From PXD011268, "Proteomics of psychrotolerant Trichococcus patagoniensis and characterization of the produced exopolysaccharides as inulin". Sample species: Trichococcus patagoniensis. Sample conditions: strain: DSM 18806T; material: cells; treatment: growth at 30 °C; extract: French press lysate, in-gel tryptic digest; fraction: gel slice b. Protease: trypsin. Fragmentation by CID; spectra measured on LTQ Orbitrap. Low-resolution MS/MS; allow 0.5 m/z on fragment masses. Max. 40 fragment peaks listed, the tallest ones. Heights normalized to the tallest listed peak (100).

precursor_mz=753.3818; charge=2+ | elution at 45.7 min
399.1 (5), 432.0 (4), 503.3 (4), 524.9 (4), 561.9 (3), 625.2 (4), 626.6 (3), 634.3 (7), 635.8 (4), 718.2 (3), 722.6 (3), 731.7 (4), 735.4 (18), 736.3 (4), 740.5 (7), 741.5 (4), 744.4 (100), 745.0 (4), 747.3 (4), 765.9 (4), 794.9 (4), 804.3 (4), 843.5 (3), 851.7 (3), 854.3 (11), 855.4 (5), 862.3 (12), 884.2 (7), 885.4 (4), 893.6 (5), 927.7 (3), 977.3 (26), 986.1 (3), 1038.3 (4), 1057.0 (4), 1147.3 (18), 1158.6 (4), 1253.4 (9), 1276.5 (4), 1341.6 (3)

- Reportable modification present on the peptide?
  Nope.

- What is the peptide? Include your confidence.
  {"QTEGLDDLMATLAK": "99%"}

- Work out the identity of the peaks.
  prec-H2O++ = 744.4, y(9) = 977.3, y(11) = 1147.3, y(8) = 862.3, b(8)-H2O = 854.3, y(6) = 634.3, b(8)-H2O isotope = 855.4, b(4)-NH3 = 399.1, y(12) = 1276.5, y(7) = 747.3, y(5) = 503.3, b(13)-H2O = 1341.6